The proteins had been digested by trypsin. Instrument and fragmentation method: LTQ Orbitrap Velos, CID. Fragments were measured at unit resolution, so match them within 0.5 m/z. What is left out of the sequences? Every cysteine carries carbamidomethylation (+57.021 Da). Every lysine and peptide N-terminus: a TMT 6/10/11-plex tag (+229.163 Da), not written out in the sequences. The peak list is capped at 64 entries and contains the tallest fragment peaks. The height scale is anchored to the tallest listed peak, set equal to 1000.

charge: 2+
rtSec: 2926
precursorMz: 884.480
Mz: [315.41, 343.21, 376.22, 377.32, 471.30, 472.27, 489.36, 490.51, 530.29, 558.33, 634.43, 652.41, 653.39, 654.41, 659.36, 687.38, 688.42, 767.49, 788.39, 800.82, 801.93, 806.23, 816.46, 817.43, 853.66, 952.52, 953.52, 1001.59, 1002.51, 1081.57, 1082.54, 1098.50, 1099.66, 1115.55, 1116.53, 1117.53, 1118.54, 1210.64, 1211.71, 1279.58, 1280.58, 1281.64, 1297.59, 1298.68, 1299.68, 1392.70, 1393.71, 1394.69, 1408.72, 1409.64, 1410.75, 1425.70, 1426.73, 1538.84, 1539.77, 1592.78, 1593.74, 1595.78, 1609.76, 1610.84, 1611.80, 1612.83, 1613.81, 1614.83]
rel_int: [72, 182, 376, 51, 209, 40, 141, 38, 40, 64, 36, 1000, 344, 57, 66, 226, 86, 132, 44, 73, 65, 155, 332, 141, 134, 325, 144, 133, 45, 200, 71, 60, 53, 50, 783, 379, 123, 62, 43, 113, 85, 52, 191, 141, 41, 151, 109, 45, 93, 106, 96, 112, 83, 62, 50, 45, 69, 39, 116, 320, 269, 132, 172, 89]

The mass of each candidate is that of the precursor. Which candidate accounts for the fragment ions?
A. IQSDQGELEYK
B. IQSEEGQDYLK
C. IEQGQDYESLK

B, i.e. IQSEEGQDYLK. Matched b and y ion counts: 8 for A, 18 for B and 7 for C.

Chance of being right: 0.99
Explained peaks: 343.21 b1, 376.22 y1, 377.32 y1 isotope, 471.30 b2, 489.36 y2, 490.51 y2 isotope, 530.29 a3, 558.33 b3, 634.43 y3-H2O, 652.41 y3, 653.39 y3 isotope, 659.36 a4, 687.38 b4, 688.42 b4 isotope, 767.49 y4, 788.39 a5, 816.46 b5, 817.43 b5 isotope, 952.52 y6, 953.52 y6 isotope, 1001.59 b7, 1002.51 b7 isotope, 1081.57 y7, 1082.54 y7 isotope, 1098.50 b8-H2O, 1116.53 b8, 1117.53 b8 isotope, 1210.64 y8, 1211.71 y8 isotope, 1279.58 b9, 1297.59 y9, 1298.68 y9 isotope, 1392.70 b10, 1393.71 b10 isotope, 1408.72 y10-NH3, 1425.70 y10, 1426.73 y10 isotope